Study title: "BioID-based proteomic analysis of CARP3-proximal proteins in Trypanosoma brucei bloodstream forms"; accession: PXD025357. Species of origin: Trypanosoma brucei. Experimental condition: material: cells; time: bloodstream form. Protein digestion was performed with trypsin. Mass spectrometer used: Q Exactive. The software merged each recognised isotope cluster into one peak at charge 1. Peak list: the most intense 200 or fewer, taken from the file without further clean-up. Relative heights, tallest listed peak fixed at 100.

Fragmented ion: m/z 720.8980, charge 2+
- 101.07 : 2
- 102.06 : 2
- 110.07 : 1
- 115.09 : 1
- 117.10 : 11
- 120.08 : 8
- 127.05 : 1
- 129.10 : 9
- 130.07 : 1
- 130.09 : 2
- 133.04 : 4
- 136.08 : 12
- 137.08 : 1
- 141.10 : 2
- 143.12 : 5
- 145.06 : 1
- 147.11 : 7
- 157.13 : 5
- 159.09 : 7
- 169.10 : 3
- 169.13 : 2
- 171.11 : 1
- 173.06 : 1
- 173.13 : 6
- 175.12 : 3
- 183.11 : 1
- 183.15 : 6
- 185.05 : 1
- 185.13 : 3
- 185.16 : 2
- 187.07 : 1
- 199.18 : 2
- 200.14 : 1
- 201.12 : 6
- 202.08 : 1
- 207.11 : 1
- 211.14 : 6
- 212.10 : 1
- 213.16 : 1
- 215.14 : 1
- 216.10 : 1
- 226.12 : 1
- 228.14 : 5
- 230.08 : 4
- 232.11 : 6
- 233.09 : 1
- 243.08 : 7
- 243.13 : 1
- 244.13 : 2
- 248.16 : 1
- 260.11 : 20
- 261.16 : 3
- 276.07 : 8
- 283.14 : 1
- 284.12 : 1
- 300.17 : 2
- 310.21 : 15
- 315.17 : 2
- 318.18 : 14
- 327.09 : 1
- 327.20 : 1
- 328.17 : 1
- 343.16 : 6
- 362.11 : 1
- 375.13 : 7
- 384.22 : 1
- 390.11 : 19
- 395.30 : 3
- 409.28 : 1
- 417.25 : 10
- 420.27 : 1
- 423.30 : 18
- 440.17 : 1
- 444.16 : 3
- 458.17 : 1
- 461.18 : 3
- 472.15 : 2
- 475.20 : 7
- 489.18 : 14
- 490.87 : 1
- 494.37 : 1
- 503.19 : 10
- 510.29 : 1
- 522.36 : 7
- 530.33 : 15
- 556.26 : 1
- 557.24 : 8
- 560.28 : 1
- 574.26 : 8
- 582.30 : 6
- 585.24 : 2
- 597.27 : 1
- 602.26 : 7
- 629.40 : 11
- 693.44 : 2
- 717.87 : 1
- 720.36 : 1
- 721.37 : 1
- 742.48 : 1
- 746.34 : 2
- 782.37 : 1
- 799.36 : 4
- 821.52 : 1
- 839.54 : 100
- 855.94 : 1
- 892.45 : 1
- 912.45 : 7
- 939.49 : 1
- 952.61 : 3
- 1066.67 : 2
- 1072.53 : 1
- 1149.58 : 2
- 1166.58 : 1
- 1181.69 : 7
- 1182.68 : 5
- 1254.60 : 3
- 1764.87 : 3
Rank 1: VC[+57.0215]DNIPIVLVGNK (99%)
Mods: carbamidomethylation on C2; Elemental formula: C63H109N17O19S; Precursor mass error: +0.6 ppm; Share of listed intensity explained: 67%; Bonds covered: 11 of 12; Source protein: GTP-binding nuclear protein (Tb03.27F10.90, Q57WZ3); Protein positions: 113-125; Observed mass: 1439.781 Da; Stretches of unproven order: V1-C2
Peak assignments:
| m/z | ion |
|---|---|
| 147.11 | y1 |
| 261.16 | y2 |
| 318.18 | y3 |
| 417.25 | y4 |
| 530.33 | y5 |
| 629.40 | y6 |
| 742.48 | y7 |
| 839.54 | y8 |
| 420.27 | y8(2+) |
| 952.61 | y9 |
| 1066.67 | y10 |
| 1181.69 | y11 |
| 260.11 | b2 |
| 375.13 | b3 |
| 489.18 | b4 |
| 602.26 | b5 |
| 129.10 | y1-18 |
| 130.09 | y1-17 |
| 244.13 | y2-17 |
| 472.15 | b4-17 |
| 585.24 | b5-17 |
| 232.11 | a2 |
| 461.18 | a4 |
| 574.26 | a5 |
| 183.15 | IP-28 internal |
| 185.16 | IV-28 internal |
| 200.14 | NI-28 internal |
| 202.08 | DN-28 internal |
| 211.14 | IP internal |
| 213.16 | IV internal |
| 228.14 | NI internal |
| 230.08 | DN internal |
| 276.07 | C[+57.0215]D internal |
| 310.21 | PIV internal |
| 343.16 | DNI internal |
| 384.22 | LVGN internal |
| 390.11 | C[+57.0215]DN internal |
| 423.30 | IPIV internal |
| 503.19 | C[+57.0215]DNI internal |
| 522.36 | PIVLV internal |
| 133.04 | C(cam) immonium |